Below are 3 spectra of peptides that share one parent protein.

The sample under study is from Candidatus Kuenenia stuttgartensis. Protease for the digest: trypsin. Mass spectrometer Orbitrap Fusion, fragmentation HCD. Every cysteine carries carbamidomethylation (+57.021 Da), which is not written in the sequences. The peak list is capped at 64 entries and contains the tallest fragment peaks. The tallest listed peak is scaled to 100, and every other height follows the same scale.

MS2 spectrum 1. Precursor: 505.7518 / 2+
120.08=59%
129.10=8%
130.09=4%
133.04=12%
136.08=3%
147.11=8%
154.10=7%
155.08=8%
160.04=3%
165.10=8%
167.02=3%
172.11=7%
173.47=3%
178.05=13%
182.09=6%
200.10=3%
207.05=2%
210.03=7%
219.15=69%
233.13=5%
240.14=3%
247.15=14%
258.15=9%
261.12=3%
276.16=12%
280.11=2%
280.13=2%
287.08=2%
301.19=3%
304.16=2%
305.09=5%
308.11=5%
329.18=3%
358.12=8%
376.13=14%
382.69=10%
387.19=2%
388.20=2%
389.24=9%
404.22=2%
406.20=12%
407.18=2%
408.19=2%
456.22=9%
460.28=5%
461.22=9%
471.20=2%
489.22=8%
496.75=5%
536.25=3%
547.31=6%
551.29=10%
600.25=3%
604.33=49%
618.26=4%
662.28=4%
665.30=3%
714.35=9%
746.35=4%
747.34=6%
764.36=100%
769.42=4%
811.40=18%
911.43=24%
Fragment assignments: 147.11 y1+, 276.16 y2+, 389.24 y3+, 460.28 y4+, 547.31 y5+, 604.33 y6+, 764.36 y7+, 382.69 y7++, 911.43 y8+, 456.22 y8++, 247.15 b2+, 407.18 b3+, 129.10 y1-H2O+, 130.09 y1-NH3+, 258.15 y2-H2O+, 746.35 y7-H2O+, 747.34 y7-NH3+, 219.15 a2+, 496.75 precursor-H2O++, 280.11 int. FC-CO, 287.08 int. CGS-H2O, 305.09 int. CGS, 308.11 int. FC, 329.18 int. GSAI, 376.13 int. CGSA, 120.08 F immonium, 133.04 C(cam) immonium
Sequences that fit: {"VFCGSAIEK": "99%"}

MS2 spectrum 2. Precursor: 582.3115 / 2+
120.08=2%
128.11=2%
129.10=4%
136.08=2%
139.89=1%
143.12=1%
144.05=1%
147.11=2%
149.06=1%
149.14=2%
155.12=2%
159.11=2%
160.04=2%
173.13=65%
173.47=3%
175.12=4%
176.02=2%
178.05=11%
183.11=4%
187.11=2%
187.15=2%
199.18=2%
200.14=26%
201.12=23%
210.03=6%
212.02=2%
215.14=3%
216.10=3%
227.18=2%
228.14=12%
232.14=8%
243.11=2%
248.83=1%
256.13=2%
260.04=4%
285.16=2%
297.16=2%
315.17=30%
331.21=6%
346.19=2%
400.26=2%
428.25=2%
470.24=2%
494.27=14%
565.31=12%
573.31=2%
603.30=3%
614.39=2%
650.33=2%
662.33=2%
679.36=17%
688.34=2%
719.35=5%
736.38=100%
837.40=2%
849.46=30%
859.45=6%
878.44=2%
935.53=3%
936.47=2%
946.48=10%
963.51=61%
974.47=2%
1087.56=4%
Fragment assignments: 175.12 y1+, 232.14 y2+, 331.21 y3+, 494.27 y4+, 565.31 y5+, 679.36 y6+, 736.38 y7+, 849.46 y8+, 963.51 y9+, 201.12 b2+, 315.17 b3+, 428.25 b4+, 662.33 y6-NH3+, 719.35 y7-NH3+, 946.48 y9-NH3+, 183.11 b2-H2O+, 297.16 b3-H2O+, 173.13 a2+, 400.26 a4+, 573.31 precursor-H2O++, 200.14 int. IN-CO, 228.14 int. IN, 243.11 int. GNA, 285.16 int. NLG, 136.08 Y immonium
Sequences that fit: {"SINLGNAYVGR": "99%"}

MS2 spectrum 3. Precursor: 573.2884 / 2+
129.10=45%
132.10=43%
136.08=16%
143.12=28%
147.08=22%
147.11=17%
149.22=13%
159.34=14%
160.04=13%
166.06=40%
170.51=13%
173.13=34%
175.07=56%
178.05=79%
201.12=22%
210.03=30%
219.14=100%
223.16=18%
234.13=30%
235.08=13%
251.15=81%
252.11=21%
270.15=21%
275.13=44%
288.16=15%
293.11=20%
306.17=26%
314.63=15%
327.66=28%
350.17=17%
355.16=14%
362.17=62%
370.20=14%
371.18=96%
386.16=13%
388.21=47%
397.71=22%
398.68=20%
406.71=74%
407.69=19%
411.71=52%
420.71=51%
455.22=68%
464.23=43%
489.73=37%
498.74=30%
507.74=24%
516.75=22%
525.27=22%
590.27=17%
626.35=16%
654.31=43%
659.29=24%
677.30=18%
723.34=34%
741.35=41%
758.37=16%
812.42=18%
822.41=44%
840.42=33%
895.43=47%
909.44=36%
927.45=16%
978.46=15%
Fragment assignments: 132.10 y1+, 219.14 y2+, 306.17 y3+, 758.37 y7+, 895.43 y8+, 516.75 y9++, 251.15 b2+, 388.21 b3+, 525.27 b4+, 654.31 b5+, 327.66 b5++, 741.35 b6+, 371.18 b6++, 840.42 b7+, 420.71 b7++, 927.45 b8+, 464.23 b8++, 507.74 b9++, 201.12 y2-H2O+, 288.16 y3-H2O+, 370.20 b3-H2O+, 723.34 b6-H2O+, 362.17 b6-H2O++, 822.41 b7-H2O+, 411.71 b7-H2O++, 909.44 b8-H2O+, 455.22 b8-H2O++, 498.74 b9-H2O++, 223.16 a2+, 812.42 a7+, 147.08 int. SS-CO, 175.07 int. SS, 275.13 int. HH
Sequences that fit: {"IHHHESVSSL": "99%"}

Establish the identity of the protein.
Ribose-phosphate pyrophosphokinase (PrsA, Q1Q7H2, Kuenenia stuttgartiensis).

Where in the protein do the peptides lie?
SINLGNAYVGR (33-43), VFCGSAIEK (259-267), IHHHESVSSL (311-320).

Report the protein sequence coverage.
30 of 322 residues; coverage 9%.